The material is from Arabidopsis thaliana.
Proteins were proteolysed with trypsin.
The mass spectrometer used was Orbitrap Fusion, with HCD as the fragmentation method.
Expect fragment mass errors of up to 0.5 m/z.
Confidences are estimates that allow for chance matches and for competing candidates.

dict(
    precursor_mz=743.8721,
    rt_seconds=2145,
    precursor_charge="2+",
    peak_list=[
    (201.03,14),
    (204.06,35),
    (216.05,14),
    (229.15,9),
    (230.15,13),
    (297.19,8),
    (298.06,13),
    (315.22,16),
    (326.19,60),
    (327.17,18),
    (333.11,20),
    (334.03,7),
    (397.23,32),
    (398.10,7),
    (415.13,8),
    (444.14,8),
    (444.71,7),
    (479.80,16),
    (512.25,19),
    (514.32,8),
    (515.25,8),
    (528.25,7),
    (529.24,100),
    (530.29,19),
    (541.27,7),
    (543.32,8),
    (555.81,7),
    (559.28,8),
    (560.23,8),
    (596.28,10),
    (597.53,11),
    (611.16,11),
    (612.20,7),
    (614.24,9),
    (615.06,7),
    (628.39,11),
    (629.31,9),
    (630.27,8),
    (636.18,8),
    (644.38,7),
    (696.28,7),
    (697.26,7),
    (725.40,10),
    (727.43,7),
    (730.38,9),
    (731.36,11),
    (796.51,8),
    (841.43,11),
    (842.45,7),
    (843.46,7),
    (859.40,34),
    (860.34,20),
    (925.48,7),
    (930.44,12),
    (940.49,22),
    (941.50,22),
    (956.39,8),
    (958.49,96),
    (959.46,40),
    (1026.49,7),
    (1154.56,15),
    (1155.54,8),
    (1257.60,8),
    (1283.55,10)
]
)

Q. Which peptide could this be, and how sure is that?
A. SKEVDATQVPVEAN [near certain]

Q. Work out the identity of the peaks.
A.
y2+ +AN 204.06
y3+ +E 333.11
y5+ +PV 529.24
y6+ +V 628.39
b2+ +SK 216.05
b4+ +EV 444.14
b5+ +D 559.28
b6+ +A 630.27
b7+ +T 731.36
b8+ +Q 859.40
b9+ +V 958.49
b9++ 479.80
b10++ +P 528.25
b11+ +V 1154.56
b12+ +E 1283.55
y4-NH3+ 415.13
y5-NH3+ 512.25
y10-NH3+ 1026.49
b5-H2O+ 541.27
b8-H2O+ 841.43
b9-H2O+ 940.49
a9+ 930.44
y5+ isotope 530.29
b8+ isotope 860.34
b9+ isotope 959.46
b11+ isotope 1155.54

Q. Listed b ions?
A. b2, b4, b5, b6, b7, b8, b9, b10, b11 and b12.

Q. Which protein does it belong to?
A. Protein TIC 62, chloroplastic (TIC62, Q8H0U5), residues 405 to 418; number of other genes with the same peptide: 4.